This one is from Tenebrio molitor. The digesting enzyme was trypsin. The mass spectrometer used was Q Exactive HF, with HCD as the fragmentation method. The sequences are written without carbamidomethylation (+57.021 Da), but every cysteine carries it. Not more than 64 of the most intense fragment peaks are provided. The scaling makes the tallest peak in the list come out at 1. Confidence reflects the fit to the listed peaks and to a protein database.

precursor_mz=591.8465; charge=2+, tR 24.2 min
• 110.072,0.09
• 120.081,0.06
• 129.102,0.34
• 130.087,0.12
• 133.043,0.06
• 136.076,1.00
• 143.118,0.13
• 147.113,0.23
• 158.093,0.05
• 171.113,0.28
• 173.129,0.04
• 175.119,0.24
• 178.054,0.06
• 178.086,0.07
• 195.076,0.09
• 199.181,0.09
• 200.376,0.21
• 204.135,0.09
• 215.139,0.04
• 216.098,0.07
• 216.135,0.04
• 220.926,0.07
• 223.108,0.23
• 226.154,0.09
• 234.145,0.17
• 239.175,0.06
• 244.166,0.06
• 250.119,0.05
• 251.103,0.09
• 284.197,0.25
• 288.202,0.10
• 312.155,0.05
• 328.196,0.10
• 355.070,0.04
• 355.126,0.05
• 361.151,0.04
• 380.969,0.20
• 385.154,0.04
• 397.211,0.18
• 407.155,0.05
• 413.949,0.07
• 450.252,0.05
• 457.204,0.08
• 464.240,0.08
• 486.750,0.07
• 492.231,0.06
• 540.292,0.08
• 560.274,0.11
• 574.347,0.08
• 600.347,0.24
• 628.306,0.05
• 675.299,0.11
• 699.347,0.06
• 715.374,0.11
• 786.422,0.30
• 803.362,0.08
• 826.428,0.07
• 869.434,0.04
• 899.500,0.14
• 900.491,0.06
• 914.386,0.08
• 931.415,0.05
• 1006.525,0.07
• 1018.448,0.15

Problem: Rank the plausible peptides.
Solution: VALIADGPNKGK - 0.99

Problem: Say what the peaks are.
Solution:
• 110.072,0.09 [unassigned]
• 120.081,0.06 [unassigned]
• 129.102,0.34 [y1-H2O]
• 130.087,0.12 [y1-NH3]
• 133.043,0.06 [unassigned]
• 136.076,1.00 [unassigned]
• 143.118,0.13 [a2]
• 147.113,0.23 [y1]
• 158.093,0.05 [unassigned]
• 171.113,0.28 [b2]
• 173.129,0.04 [unassigned]
• 175.119,0.24 [unassigned]
• 178.054,0.06 [unassigned]
• 178.086,0.07 [unassigned]
• 195.076,0.09 [unassigned]
• 199.181,0.09 [unassigned]
• 200.376,0.21 [unassigned]
• 204.135,0.09 [y2]
• 215.139,0.04 [unassigned]
• 216.098,0.07 [unassigned]
• 216.135,0.04 [unassigned]
• 220.926,0.07 [unassigned]
• 223.108,0.23 [unassigned]
• 226.154,0.09 [unassigned]
• 234.145,0.17 [unassigned]
• 239.175,0.06 [unassigned]
• 244.166,0.06 [unassigned]
• 250.119,0.05 [unassigned]
• 251.103,0.09 [unassigned]
• 284.197,0.25 [b3]
• 288.202,0.10 [unassigned]
• 312.155,0.05 [unassigned]
• 328.196,0.10 [unassigned]
• 355.070,0.04 [unassigned]
• 355.126,0.05 [unassigned]
• 361.151,0.04 [unassigned]
• 380.969,0.20 [unassigned]
• 385.154,0.04 [unassigned]
• 397.211,0.18 [unassigned]
• 407.155,0.05 [unassigned]
• 413.949,0.07 [unassigned]
• 450.252,0.05 [y9++]
• 457.204,0.08 [unassigned]
• 464.240,0.08 [unassigned]
• 486.750,0.07 [unassigned]
• 492.231,0.06 [unassigned]
• 540.292,0.08 [unassigned]
• 560.274,0.11 [unassigned]
• 574.347,0.08 [unassigned]
• 600.347,0.24 [y6]
• 628.306,0.05 [unassigned]
• 675.299,0.11 [unassigned]
• 699.347,0.06 [unassigned]
• 715.374,0.11 [y7]
• 786.422,0.30 [unassigned]
• 803.362,0.08 [unassigned]
• 826.428,0.07 [unassigned]
• 869.434,0.04 [unassigned]
• 899.500,0.14 [y9]
• 900.491,0.06 [unassigned]
• 914.386,0.08 [unassigned]
• 931.415,0.05 [unassigned]
• 1006.525,0.07 [unassigned]
• 1018.448,0.15 [unassigned]

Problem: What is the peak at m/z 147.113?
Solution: That peak, m/z 147.113, is y1: the last residue (K), charge 1+.